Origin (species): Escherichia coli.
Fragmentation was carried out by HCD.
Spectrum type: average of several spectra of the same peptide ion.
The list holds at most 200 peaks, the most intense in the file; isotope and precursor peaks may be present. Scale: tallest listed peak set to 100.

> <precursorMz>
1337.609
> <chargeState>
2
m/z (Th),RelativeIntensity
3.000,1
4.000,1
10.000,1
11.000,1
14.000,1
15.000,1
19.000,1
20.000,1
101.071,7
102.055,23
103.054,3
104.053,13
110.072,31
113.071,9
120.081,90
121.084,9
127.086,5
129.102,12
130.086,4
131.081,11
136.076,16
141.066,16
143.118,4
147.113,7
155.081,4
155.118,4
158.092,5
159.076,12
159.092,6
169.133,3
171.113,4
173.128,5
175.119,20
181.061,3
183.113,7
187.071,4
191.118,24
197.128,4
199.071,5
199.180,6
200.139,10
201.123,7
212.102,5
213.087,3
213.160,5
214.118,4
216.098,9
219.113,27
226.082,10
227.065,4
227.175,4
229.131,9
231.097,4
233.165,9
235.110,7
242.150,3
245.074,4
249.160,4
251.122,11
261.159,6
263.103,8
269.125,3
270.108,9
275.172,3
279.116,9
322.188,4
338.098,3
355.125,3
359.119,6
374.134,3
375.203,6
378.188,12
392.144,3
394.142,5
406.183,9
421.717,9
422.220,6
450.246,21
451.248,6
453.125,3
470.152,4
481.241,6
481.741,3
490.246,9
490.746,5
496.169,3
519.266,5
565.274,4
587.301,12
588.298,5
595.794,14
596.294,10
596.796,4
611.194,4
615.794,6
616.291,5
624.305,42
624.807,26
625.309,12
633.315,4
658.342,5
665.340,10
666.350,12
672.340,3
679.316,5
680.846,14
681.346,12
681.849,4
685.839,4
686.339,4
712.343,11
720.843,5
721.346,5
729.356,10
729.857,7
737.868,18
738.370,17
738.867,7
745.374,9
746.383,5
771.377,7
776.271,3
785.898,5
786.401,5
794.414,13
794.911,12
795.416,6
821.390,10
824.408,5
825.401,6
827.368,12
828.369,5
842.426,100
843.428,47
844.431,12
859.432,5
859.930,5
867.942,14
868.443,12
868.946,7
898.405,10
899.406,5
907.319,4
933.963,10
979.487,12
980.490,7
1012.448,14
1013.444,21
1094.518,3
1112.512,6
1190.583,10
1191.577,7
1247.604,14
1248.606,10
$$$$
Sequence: GTENEDFM(ox)FLNLGPNHPSAHGAFR
Posterior probability: 0.99
PTMs: oxidation on M8
Elemental formula: C117H168N34O37S
Intensity explained: 67%
Source protein: NADH-quinone oxidoreductase subunit C/D (nuoC, P33599)
Location: 205-228
Order not fixed by the main ion series: G1-T2, E3-M8, P14-N15, G21-A22
Peak assignments: [(842.426, "y8"), (120.081, "F immonium"), (843.428, "y8 isotope"), (624.305, "y12^2+"), (110.072, "H immonium"), (219.113, "int. AF"), (624.807, "y12^2+ isotope"), (191.118, "int. AF-CO"), (102.055, "E immonium"), (450.246, "y4"), (175.119, "y1"), (737.868, "y14^2+"), (738.370, "y14^2+ isotope"), (141.066, "b2-H2O"), (680.846, "y13^2+"), (1247.604, "y12"), (867.942, "y16^2+"), (104.053, "M immonium"), (794.414, "y15^2+"), (979.487, "y9"), (844.431, "y8 2nd isotope"), (794.911, "y15^2+ isotope"), (587.301, "y5"), (159.076, "b2"), (625.309, "y12^2+ 2nd isotope"), (681.346, "y13^2+ isotope"), (868.443, "y16^2+ isotope"), (131.081, "a2"), (729.356, "y14-NH3^2+"), (1248.606, "y12 isotope"), (1190.583, "y11"), (270.108, "b3-H2O"), (121.084, "F immonium isotope"), (745.374, "y7"), (233.165, "int. FL-CO"), (406.183, "int. GPNH"), (263.103, "int. DF"), (729.857, "y14-NH3^2+ isotope"), (868.946, "y16^2+ 2nd isotope"), (738.867, "y14^2+ 2nd isotope"), (1191.577, "y11 isotope"), (235.110, "int. DF-CO"), (980.490, "y9 isotope"), (375.203, "int. FLN"), (359.119, "int. NED"), (261.159, "int. FL"), (795.416, "y15^2+ 2nd isotope"), (451.248, "y4 isotope"), (615.794, "y12-NH3^2+"), (825.401, "y8-NH3"), (616.291, "y12-NH3^2+ isotope"), (746.383, "y7 isotope"), (859.432, "y16-NH3^2+"), (212.102, "int. PN"), (785.898, "y15-NH3^2+"), (158.092, "y1-NH3"), (786.401, "y15-NH3^2+ isotope"), (588.298, "y5 isotope"), (658.342, "y6"), (859.930, "y16-NH3^2+ isotope"), (127.086, "int. GP-CO"), (143.118, "int. LG-CO"), (245.074, "int. ED"), (322.188, "y2"), (155.081, "int. GP"), (681.849, "y13^2+ 2nd isotope"), (227.065, "int. ED-H2O"), (171.113, "int. LG"), (231.097, "int. TE"), (776.271, "b7-NH3"), (269.125, "int. GPN"), (213.087, "int. TE-H2O"), (672.340, "y13-NH3^2+"), (374.134, "int. EDF-H2O"), (392.144, "int. EDF")]